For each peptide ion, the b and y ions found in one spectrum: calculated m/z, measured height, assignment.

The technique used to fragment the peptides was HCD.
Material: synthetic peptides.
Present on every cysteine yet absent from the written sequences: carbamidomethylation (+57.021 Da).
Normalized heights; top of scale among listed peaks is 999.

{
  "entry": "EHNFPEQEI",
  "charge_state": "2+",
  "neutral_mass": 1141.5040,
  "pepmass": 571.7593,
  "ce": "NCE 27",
  "ms2": {"1011.417": [664, "b8"], "882.374": [737, "b7"], "754.315": [631, "b6"], "625.273": [149, "b5"], "615.298": [327, "y5"], "528.220": [999, "b4"], "506.212": [250, "b8^2"], "441.691": [289, "b7^2"], "381.152": [317, "b3"], "377.661": [158, "b6^2"], "267.109": [254, "b2"], "132.102": [641, "y1"]}
}

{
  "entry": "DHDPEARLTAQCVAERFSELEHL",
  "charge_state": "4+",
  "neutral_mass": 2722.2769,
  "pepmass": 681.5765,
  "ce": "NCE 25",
  "ms2": {"824.404": [541, "y21^3"], "819.048": [243, "b21^3"], "786.062": [999, "y20^3"], "738.340": [74, "b19^3"], "710.697": [336, "y18^3"], "615.809": [82, "y10^2"], "594.215": [92, "b5"], "511.287": [26, "y4"], "368.120": [466, "b3"], "269.161": [165, "y2"], "253.093": [421, "b2"], "132.102": [105, "y1"]}
}

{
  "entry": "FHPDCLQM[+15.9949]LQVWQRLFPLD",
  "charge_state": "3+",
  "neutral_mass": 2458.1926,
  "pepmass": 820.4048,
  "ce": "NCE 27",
  "ms2": {"1385.634": [25, "b11"], "1301.700": [46, "y10"], "1286.566": [19, "b10"], "1173.641": [84, "y9"], "1158.507": [50, "b9"], "1074.573": [158, "y8"], "1058.516": [999, "b16^2"], "984.982": [328, "b15^2"], "928.440": [112, "b14^2"], "898.388": [71, "b7"], "888.494": [57, "y7"], "786.360": [24, "b12^2"], "770.329": [17, "b6"], "760.435": [45, "y6"], "693.321": [58, "b11^2"], "643.786": [114, "b10^2"], "579.757": [44, "b9^2"], "523.215": [126, "b8^2"], "491.250": [120, "y4"], "449.697": [21, "b7^2"], "344.182": [836, "y3"], "285.135": [210, "b2"], "247.129": [82, "y2"]}
}

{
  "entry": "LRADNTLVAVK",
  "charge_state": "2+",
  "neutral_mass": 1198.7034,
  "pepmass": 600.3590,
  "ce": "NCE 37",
  "ms2": {"1053.605": [78, "b10"], "954.537": [659, "b9"], "883.500": [431, "b8"], "784.431": [819, "b7"], "671.347": [600, "b6"], "570.299": [41, "b5"], "456.257": [206, "b4"], "430.248": [393, "y8^2"], "416.287": [95, "y4"], "392.719": [148, "b7^2"], "336.177": [119, "b6^2"], "317.218": [222, "y3"], "246.181": [256, "y2"], "147.113": [999, "y1"]}
}

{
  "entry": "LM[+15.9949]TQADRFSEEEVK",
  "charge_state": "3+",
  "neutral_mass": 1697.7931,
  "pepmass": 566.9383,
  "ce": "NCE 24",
  "ms2": {"1453.626": [2, "b12"], "1324.584": [2, "b11"], "1195.541": [2, "b10"], "867.409": [4, "y7"], "832.398": [2, "b7"], "793.362": [228, "y13^2"], "727.317": [32, "b12^2"], "720.341": [616, "y6"], "719.844": [999, "y12^2"], "676.297": [4, "b6"], "669.320": [102, "y11^2"], "662.796": [17, "b11^2"], "633.309": [5, "y5"], "605.291": [59, "y10^2"], "598.274": [5, "b10^2"], "569.772": [24, "y9^2"], "561.270": [349, "b5"], "533.753": [5, "b9^2"], "512.259": [18, "y8^2"], "504.266": [12, "y4"], "490.237": [8, "b8^2"], "490.233": [8, "b4"], "416.703": [7, "b7^2"], "375.224": [7, "y3"], "362.174": [22, "b3"], "360.674": [3, "y6^2"], "261.127": [112, "b2"], "246.181": [76, "y2"], "147.113": [29, "y1"]}
}

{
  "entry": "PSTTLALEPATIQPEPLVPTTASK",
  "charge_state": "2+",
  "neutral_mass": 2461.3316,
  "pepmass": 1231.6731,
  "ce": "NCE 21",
  "ms2": {"1963.075": [30, "y19"], "1892.037": [58, "y18"], "1859.016": [259, "b18"], "1778.953": [160, "y17"], "1759.948": [21, "b17"], "1649.911": [659, "y16"], "1552.858": [12, "y15"], "1549.811": [64, "b15"], "1481.821": [49, "y14"], "1380.773": [54, "y13"], "1323.715": [258, "b13"], "1267.689": [272, "y12"], "1195.657": [210, "b12"], "1139.631": [380, "y11"], "1082.573": [61, "b11"], "1038.583": [18, "y20^2"], "982.041": [12, "y19^2"], "981.525": [72, "b10"], "913.535": [170, "y9"], "910.488": [15, "b9"], "825.459": [18, "y16^2"], "813.435": [999, "b8"], "703.398": [73, "y7"], "684.393": [225, "b7"], "604.330": [993, "y6"], "571.309": [162, "b6"], "500.271": [93, "b5"], "406.230": [23, "y4"], "387.187": [22, "b4"], "305.182": [27, "y3"], "234.145": [32, "y2"]}
}

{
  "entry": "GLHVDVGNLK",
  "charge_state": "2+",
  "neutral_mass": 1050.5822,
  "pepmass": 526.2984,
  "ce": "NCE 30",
  "ms2": {"905.484": [32, "b9"], "881.484": [85, "y8"], "792.400": [92, "b8"], "744.425": [346, "y7"], "678.357": [47, "b7"], "645.357": [335, "y6"], "621.336": [48, "b6"], "530.330": [140, "y5"], "522.267": [75, "b5"], "497.788": [38, "y9^2"], "441.246": [999, "y8^2"], "431.261": [66, "y4"], "407.240": [90, "b4"], "374.240": [26, "y3"], "308.172": [427, "b3"], "260.197": [71, "y2"], "171.113": [27, "b2"], "147.113": [190, "y1"]}
}

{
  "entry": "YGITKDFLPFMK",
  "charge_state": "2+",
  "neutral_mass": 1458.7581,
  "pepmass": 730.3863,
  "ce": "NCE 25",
  "ms2": {"1313.660": [255, "b11"], "1239.681": [36, "y10"], "1182.619": [226, "b10"], "1126.597": [506, "y9"], "1035.551": [39, "b9"], "1025.549": [355, "y8"], "938.498": [703, "b8"], "897.454": [604, "y7"], "825.414": [103, "b7"], "782.427": [212, "y6"], "678.346": [236, "b6"], "648.855": [382, "y11^2"], "635.359": [125, "y5"], "620.344": [342, "y10^2"], "591.813": [54, "b10^2"], "563.802": [401, "y9^2"], "563.319": [92, "b5"], "522.274": [999, "y4"], "518.279": [142, "b9^2"], "513.278": [92, "y8^2"], "435.224": [201, "b4"], "425.222": [65, "y3"], "334.176": [171, "b3"], "278.153": [315, "y2"], "221.092": [153, "b2"], "147.113": [370, "y1"]}
}

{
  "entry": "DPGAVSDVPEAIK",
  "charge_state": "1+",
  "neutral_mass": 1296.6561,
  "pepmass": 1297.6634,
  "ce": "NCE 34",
  "ms2": {"1182.636": [178, "y12"], "1151.558": [8, "b12"], "1085.584": [36, "y11"], "1038.474": [25, "b11"], "1028.562": [15, "y10"], "967.437": [11, "b10"], "957.525": [25, "y9"], "858.457": [79, "y8"], "771.425": [42, "y7"], "741.341": [277, "b8"], "656.398": [206, "y6"], "642.273": [310, "b7"], "557.329": [999, "y5"], "527.246": [204, "b6"], "460.277": [37, "y4"], "440.214": [285, "b5"], "341.146": [304, "b4"], "331.234": [137, "y3"], "270.108": [121, "b3"], "260.197": [44, "y2"], "213.087": [40, "b2"], "147.113": [33, "y1"]}
}